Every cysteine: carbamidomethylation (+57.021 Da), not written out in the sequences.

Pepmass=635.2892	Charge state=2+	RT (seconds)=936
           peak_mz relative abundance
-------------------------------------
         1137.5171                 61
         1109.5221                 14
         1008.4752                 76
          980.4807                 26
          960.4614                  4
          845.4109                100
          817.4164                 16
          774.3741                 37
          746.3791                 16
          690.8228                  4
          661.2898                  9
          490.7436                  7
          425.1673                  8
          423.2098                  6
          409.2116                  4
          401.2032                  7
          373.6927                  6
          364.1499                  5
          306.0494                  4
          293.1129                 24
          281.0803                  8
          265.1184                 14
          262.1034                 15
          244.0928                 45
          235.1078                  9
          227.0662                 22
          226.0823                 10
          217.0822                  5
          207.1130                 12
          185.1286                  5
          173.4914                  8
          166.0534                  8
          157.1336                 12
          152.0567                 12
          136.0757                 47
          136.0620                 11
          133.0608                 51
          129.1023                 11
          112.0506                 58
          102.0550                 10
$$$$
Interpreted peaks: y1+ = 133.0608, y2+ = 262.1034, y3+ = 425.1673, b7+ = 661.2898, b8+ = 774.3741, b9+ = 845.4109, b9++ = 423.2098, b10+ = 1008.4752, b11+ = 1137.5171, y2-H2O+ = 244.0928, a8+ = 746.3791, a9+ = 817.4164, a10+ = 980.4807, a11+ = 1109.5221, IA-CO internal = 157.1336, IA internal = 185.1286, AY-CO internal = 207.1130, AY internal = 235.1078, YE-CO internal = 265.1184, YE internal = 293.1129, AYE internal = 364.1499, Imm-E = 102.0550, Imm-Y = 136.0757
Possible identities: {"SGGSDRTIAYEN": 0.90}
Modified residues: none
Calculated mass: 1268.5633 Da
Error: +0.4 ppm
Backbone bonds with an ion: 5 of 11
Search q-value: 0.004
Source protein: Galectin-3-binding protein (LGALS3BP, Q08380)
Position in protein: 509-520
Protein's organism: Homo sapiens
Precursor neutral mass: 1268.564 Da
Termini: one end was not made by the enzyme

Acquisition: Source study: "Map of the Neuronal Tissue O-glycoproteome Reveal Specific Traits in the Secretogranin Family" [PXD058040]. Origin (species): Homo sapiens. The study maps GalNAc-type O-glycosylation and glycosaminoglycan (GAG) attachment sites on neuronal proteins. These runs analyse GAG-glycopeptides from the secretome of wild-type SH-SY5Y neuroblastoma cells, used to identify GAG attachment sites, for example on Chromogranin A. Recorded for this sample: strain: SH-SY5Y; material: conditioned culture medium (secretome); genotype: wild type; medium: serum-free RPMI. The protease here was trypsin. Mass spectrometer: Orbitrap Fusion. Fragmentation method: HCD.